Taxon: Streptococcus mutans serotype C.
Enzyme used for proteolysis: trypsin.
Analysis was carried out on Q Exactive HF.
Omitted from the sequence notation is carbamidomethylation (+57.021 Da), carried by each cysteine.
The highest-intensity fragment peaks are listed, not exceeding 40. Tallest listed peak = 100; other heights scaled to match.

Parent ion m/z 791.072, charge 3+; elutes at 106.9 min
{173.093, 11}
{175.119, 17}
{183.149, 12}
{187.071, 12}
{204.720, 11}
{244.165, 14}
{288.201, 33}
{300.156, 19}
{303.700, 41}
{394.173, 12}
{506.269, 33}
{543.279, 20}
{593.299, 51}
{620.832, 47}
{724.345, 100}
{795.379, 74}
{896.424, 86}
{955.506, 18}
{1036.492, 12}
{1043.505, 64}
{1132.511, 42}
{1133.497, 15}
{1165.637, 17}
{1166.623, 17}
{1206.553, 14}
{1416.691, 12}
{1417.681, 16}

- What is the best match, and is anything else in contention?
  GEIIDGKELPIYFTAMSPSFR - 0.99

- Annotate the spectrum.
  173.093	int. TA
175.119	y1
187.071	b2
300.156	b3
506.269	y4
593.299	y5
724.345	y6
795.379	y7
896.424	y8
955.506	b9
1043.505	y9
1165.637	b11
1206.553	y10
1416.691	y12

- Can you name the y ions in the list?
  y1, y4, y5, y6, y7, y8, y9, y10 and y12.